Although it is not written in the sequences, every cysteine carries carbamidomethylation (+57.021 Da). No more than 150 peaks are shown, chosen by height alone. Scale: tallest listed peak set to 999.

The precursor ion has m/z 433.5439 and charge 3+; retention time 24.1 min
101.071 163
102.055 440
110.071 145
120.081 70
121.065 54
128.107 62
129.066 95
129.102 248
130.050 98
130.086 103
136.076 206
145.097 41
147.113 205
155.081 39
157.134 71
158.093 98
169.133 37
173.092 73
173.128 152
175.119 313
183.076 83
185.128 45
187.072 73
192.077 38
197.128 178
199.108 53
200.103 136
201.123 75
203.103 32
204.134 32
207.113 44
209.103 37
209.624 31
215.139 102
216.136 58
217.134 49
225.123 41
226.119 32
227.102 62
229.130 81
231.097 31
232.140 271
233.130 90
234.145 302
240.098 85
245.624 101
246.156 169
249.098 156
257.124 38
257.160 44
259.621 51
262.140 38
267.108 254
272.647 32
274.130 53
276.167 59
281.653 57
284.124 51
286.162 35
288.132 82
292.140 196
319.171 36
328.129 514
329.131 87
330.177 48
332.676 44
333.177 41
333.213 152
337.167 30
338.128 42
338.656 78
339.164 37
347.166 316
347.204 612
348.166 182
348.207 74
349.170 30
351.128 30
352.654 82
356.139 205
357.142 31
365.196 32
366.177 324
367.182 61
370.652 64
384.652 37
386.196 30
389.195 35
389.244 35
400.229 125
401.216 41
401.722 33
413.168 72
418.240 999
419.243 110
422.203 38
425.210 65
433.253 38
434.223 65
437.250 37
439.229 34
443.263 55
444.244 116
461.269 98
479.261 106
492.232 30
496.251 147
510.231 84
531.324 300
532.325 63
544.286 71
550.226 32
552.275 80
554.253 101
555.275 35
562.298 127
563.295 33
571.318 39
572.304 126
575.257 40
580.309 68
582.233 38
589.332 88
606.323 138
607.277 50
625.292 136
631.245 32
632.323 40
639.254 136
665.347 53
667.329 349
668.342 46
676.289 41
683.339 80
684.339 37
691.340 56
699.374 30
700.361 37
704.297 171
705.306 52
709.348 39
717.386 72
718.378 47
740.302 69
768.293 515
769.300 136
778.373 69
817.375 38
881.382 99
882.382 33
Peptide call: M[Oxidation]AHPEGELATAR [99%]
Modifications: oxidation on M1 | Precursor mass error: +1.1 ppm | Share of listed intensity explained: 38% | Bond coverage: 9 of 11 | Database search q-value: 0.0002 | Precursor neutral mass: 1297.610 Da | Order not fixed by the main ion series: M1-H3
Annotation: 102.055 [imm. E], 110.071 [imm. H], 155.081 [b2-64], 158.093 [y1-17], 175.119 [y1], 209.624 [y4^2], 227.102 [b4^2], 229.130 [y2-17], 246.156 [y2], 257.160 [y5-18^2], 284.124 [internal-PEG], 292.140 [b3-64], 330.177 [y3-17], 338.128 [b3-18], 347.204 [y3], 348.207 [y3 M+1], 356.139 [b3], 357.142 [b3 M+1], 384.652 [b7^2], 389.195 [b4-64], 400.229 [y4-18], 401.216 [y4-17], 413.168 [internal-PEGE], 418.240 [y4], 419.243 [y4 M+1], 531.324 [y5], 532.325 [y5 M+1], 575.257 [b6-64], 582.233 [b5], 639.254 [b6], 699.374 [y7-18], 700.361 [y7-17], 704.297 [b7-64], 705.306 [b7-64 M+1], 717.386 [y7], 740.302 [a7], 768.293 [b7], 769.300 [b7 M+1], 881.382 [b8], 882.382 [b8 M+1]
Looks chimeric with: EHVLTEQQVSK/3 at m/z 433.23, with 147.113 [y1], 234.145 [y2], 267.108 [b2], 333.213 [y3], 366.177 [b3], 461.269 [y4], 479.261 [b4], 580.309 [b5], 589.332 [y5], 709.348 [b6]

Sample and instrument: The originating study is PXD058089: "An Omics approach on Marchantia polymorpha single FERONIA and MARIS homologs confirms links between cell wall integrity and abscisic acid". Species of origin: Marchantia polymorpha. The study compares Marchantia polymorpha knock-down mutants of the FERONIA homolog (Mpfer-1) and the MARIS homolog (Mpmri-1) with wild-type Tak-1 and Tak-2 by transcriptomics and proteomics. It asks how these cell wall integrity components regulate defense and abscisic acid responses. Sample conditions: run type: fraction series; material: thallus with rhizoids; pooled conditions: Tak-1, Tak-2, Mpfer-1, Mpmri-1; extract: strong cation exchange fractionation; fraction: SCX fraction 6. Cleaved with trypsin. The fragmentation method was HCD, and the measurements were made on Q Exactive Plus.